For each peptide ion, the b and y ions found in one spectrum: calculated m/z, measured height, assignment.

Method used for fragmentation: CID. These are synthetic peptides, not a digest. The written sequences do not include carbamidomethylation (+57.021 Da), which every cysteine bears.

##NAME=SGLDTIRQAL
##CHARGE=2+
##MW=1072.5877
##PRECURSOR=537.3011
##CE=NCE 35
Product m/z | Rel. Int. | ion
:-: | :-: | :-:
471.754 | 100 | b9++
487.299 | 34 | y4
816.457 | 24 | y7
701.430 | 17 | y6
600.383 | 15 | y5
373.172 | 13 | b4
743.405 | 13 | b7
871.463 | 12 | b8
942.500 | 11 | b9
587.304 | 10 | b6
465.274 | 9 | y8++
474.219 | 8 | b5
436.235 | 8 | b8++
258.145 | 7 | b3
203.139 | 4 | y2
331.198 | 4 | y3
493.785 | 2 | y9++
372.206 | 1 | b7++
929.541 | 1 | y8
408.732 | 1 | y7++
986.563 | 1 | y9

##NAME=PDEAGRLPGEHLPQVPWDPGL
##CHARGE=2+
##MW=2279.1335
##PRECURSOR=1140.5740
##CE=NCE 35
Product m/z | Rel. Int. | ion
:-: | :-: | :-:
1272.633 | 100 | b12
1596.813 | 69 | b15
1008.515 | 48 | y9
684.335 | 41 | y6
798.910 | 22 | b15++
685.347 | 18 | b13++
1022.490 | 17 | b10
739.373 | 17 | b7
1159.549 | 15 | b11
893.448 | 13 | b9
1541.775 | 12 | y14
1258.658 | 11 | y11
1075.027 | 10 | b20++
626.289 | 9 | b6
1121.599 | 9 | y10
783.404 | 8 | y7
1497.745 | 8 | b14
970.013 | 8 | y18++
836.426 | 7 | b8
934.494 | 7 | y17++
827.933 | 6 | y15++
401.203 | 5 | y4
905.984 | 4 | y16++
1994.972 | 4 | b18
911.462 | 4 | y8
1369.686 | 4 | b13
722.865 | 3 | y13++
847.436 | 3 | b16++
636.820 | 3 | b12++
1654.859 | 3 | y15
1387.700 | 3 | y12
1444.722 | 3 | y13
694.354 | 2 | y12++
580.278 | 2 | b11++
470.188 | 2 | b5
587.282 | 1 | y5
413.167 | 1 | b4
342.130 | 1 | b3
771.391 | 1 | y14++
1693.866 | 1 | b16

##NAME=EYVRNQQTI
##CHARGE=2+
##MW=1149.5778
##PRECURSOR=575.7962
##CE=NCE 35
Product m/z | Rel. Int. | ion
:-: | :-: | :-:
510.249 | 100 | b8++
918.443 | 43 | b7
233.150 | 37 | y2
759.411 | 31 | y6
790.384 | 16 | b6
858.479 | 15 | y7
548.283 | 13 | b4
361.208 | 13 | y3
293.113 | 10 | b2
603.310 | 10 | y5
459.725 | 9 | b7++
392.182 | 7 | b3
662.326 | 6 | b5
511.275 | 5 | y8++
489.267 | 4 | y4
1019.490 | 4 | b8
395.696 | 3 | b6++
429.743 | 2 | y7++
1021.543 | 1 | y8
331.666 | 1 | b5++

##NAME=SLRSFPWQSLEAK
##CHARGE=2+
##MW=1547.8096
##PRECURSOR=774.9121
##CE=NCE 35
Product m/z | Rel. Int. | ion
:-: | :-: | :-:
1331.674 | 100 | b11
1002.516 | 63 | b8
958.499 | 57 | y8
591.325 | 51 | b5
1402.711 | 38 | b12
1202.632 | 35 | b10
874.457 | 33 | b7
547.309 | 31 | y5
1089.548 | 26 | b9
674.854 | 19 | y11++
675.367 | 19 | y6
1192.600 | 17 | y10
666.341 | 15 | b11++
545.277 | 14 | b9++
444.257 | 11 | b4
731.396 | 11 | y12++
347.193 | 10 | y3
357.224 | 10 | b3
688.378 | 9 | b6
701.859 | 8 | b12++
460.277 | 8 | y4
1105.568 | 8 | y9
601.819 | 7 | b10++
861.446 | 6 | y7
501.761 | 6 | b8++
218.150 | 4 | y2
431.227 | 2 | y7++
437.732 | 2 | b7++
344.692 | 1 | b6++
1348.701 | 1 | y11
553.287 | 1 | y9++
338.187 | 1 | y6++

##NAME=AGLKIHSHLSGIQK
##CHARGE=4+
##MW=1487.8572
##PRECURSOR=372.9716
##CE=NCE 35
Product m/z | Rel. Int. | ion
:-: | :-: | :-:
422.743 | 100 | b8++
445.277 | 94 | y4
532.309 | 71 | y5
479.285 | 46 | b9++
607.854 | 46 | b12++
551.312 | 44 | b11++
129.066 | 43 | b2
416.579 | 37 | y11+++
435.246 | 36 | y8++
323.200 | 34 | y6++
560.317 | 32 | y10++
310.698 | 25 | b6++
147.113 | 22 | y1
503.775 | 17 | y9++
319.859 | 17 | b9+++
266.658 | 15 | y5++
624.365 | 14 | y11++
336.186 | 14 | y9+++
275.171 | 14 | y2
388.255 | 12 | y3
282.164 | 12 | b8+++
405.572 | 10 | b12+++
522.801 | 9 | b10++
645.393 | 9 | y6
391.730 | 9 | y7++
242.150 | 8 | b3
242.168 | 8 | b5++
354.214 | 6 | b7++
483.329 | 4 | b5
194.631 | 3 | y3++
620.388 | 3 | b6
707.420 | 3 | b7
223.142 | 2 | y4++
207.467 | 2 | b6+++
261.489 | 1 | y7+++
869.484 | 1 | y8
782.452 | 1 | y7
290.500 | 1 | y8+++
138.089 | 1 | y2++
844.479 | 1 | b8
367.877 | 1 | b11+++
1006.543 | 1 | y9
1119.627 | 1 | y10
370.245 | 1 | b4
957.563 | 1 | b9
709.417 | 1 | y13++

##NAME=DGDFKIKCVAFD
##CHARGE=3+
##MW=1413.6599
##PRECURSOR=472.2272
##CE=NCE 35
Product m/z | Rel. Int. | ion
:-: | :-: | :-:
641.318 | 100 | b11++
567.784 | 62 | b10++
281.113 | 35 | y2
621.813 | 29 | y10++
564.299 | 13 | y9++
532.266 | 10 | b9++
288.083 | 9 | b3
676.330 | 6 | b6
435.151 | 6 | b4
650.324 | 5 | y11++
282.127 | 5 | b5++
352.150 | 3 | y3
173.056 | 3 | b2
563.246 | 3 | b5
134.045 | 3 | y1
482.731 | 2 | b8++
611.249 | 1 | y5
490.765 | 1 | y8++
451.219 | 1 | y4
739.344 | 1 | y6
426.718 | 1 | y7++
804.425 | 1 | b7
402.716 | 1 | b7++
1063.524 | 1 | b9
852.428 | 1 | y7
964.456 | 1 | b8

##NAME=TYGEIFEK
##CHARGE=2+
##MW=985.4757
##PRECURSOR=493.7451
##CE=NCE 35
Product m/z | Rel. Int. | ion
:-: | :-: | :-:
722.372 | 100 | y6
265.118 | 22 | b2
536.308 | 4 | y4
443.221 | 3 | y7++
423.224 | 3 | y3
665.350 | 2 | y5
451.182 | 2 | b4
885.435 | 2 | y7
840.377 | 1 | b7
322.140 | 1 | b3
564.266 | 1 | b5
276.155 | 1 | y2
711.335 | 1 | b6
147.113 | 1 | y1
268.658 | 1 | y4++

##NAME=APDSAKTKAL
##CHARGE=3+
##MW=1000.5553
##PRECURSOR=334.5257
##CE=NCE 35
Product m/z | Rel. Int. | ion
:-: | :-: | :-:
465.766 | 100 | y9++
417.240 | 23 | y8++
359.727 | 4 | y7++
169.097 | 2 | b2
400.219 | 2 | b8++
316.211 | 2 | y6++
284.124 | 1 | b3
435.738 | 1 | b9++
432.282 | 1 | y4
371.156 | 1 | b4
285.648 | 1 | b6++
132.102 | 1 | y1
203.139 | 1 | y2
442.193 | 1 | b5
280.692 | 1 | y5++
216.644 | 1 | y4++
631.414 | 1 | y6
570.288 | 1 | b6
560.377 | 1 | y5
718.446 | 1 | y7
331.234 | 1 | y3
671.336 | 1 | b7

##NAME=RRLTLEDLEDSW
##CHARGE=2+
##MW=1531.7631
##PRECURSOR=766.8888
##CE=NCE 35
Product m/z | Rel. Int. | ion
:-: | :-: | :-:
621.328 | 100 | b10++
442.751 | 39 | b7++
563.814 | 12 | b9++
884.495 | 10 | b7
664.844 | 7 | b11++
649.283 | 5 | y5
385.238 | 5 | b6++
407.156 | 3 | y3
499.293 | 2 | b8++
640.425 | 1 | b5
292.129 | 1 | y2
313.210 | 1 | b2
769.468 | 1 | b6
997.579 | 1 | b8
1376.669 | 1 | y11
527.341 | 1 | b4
536.199 | 1 | y4
426.294 | 1 | b3
893.352 | 1 | y7
1006.436 | 1 | y8
1220.568 | 1 | y10
1328.680 | 1 | b11
1126.621 | 1 | b9
1241.648 | 1 | b10
1107.484 | 1 | y9
688.838 | 1 | y11++
764.310 | 1 | y6

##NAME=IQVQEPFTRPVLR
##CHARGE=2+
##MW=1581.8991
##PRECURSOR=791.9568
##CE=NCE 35
Product m/z | Rel. Int. | ion
:-: | :-: | :-:
493.301 | 100 | y8++
484.324 | 88 | y4
1408.795 | 56 | b12
985.594 | 52 | y8
1099.589 | 50 | b9
671.385 | 45 | y11++
242.150 | 21 | b2
735.415 | 18 | y12++
943.488 | 17 | b8
598.320 | 17 | b5
341.218 | 11 | b3
741.473 | 10 | y6
557.822 | 10 | y9++
621.851 | 9 | y10++
1114.637 | 8 | y9
1295.711 | 7 | b11
371.240 | 6 | y6++
640.425 | 6 | y5
1242.695 | 6 | y10
469.277 | 6 | b4
1341.764 | 5 | y11
288.203 | 4 | y2
888.541 | 3 | y7
550.298 | 3 | b9++
648.359 | 2 | b11++
842.441 | 2 | b7
704.901 | 2 | b12++
695.372 | 1 | b6
387.271 | 1 | y3
1196.642 | 1 | b10
1469.822 | 1 | y12